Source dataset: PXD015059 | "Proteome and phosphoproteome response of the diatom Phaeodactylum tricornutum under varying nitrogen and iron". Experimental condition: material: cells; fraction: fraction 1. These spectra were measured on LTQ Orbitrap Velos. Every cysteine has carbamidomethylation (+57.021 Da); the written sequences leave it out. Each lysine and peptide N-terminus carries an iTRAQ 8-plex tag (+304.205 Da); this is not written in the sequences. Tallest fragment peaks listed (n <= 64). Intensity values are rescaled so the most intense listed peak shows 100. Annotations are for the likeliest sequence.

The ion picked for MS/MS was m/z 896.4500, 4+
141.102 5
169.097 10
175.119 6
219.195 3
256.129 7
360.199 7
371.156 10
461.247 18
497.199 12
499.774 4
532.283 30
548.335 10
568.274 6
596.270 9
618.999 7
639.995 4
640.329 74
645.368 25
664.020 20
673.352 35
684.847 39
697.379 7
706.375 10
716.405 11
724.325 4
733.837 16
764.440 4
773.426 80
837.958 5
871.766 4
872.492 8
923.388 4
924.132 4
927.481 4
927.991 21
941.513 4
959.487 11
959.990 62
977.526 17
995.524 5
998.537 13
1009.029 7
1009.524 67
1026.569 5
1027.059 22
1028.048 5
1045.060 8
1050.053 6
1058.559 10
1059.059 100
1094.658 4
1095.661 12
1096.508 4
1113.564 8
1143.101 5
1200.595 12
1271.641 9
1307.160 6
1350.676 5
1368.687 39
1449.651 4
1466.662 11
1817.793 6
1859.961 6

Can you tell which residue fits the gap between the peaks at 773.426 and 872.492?
Subtraction gives 99.066, which matches the residue mass of valine (V) (99.068).

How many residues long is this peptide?
29 residues in total.

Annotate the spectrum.
175.119 y1+ +R
360.199 y4+ +GGA
461.247 y5+ +T
532.283 y6+ +A
645.368 y7+ +L
716.405 y8+ +A
773.426 y9+ +G
872.492 y10+ +V
1096.508 y12+ +GS[+79.9663]
1466.662 y16+
733.837 y16++
1095.661 b4+
548.335 b4++
764.440 b8++
837.958 b9++ +M[+15.9949]
959.990 b11++ +ED
640.329 b11+++
1009.524 b12++ +V
673.352 b12+++
1059.059 b13++ +V
706.375 b13+++
1143.101 b15++ +PA
941.513 y11-H3PO4+
998.537 y12-H3PO4+
499.774 y12-H3PO4++
1113.564 y13-H3PO4+
1200.595 y14-H3PO4+
1271.641 y15-H3PO4+
1368.687 y16-H3PO4+
1449.651 y16-NH3+
684.847 y16-H3PO4++
1050.053 b13-H2O++
1307.160 b19-H3PO4++
141.102 PA-CO internal
169.097 PA internal
256.129 PAS internal
371.156 PASD internal

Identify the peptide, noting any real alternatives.
SKRDPATYM[+15.9949]EDVVPASDGS[+79.9663]VGALATGGAR
Conf.: secure, 98%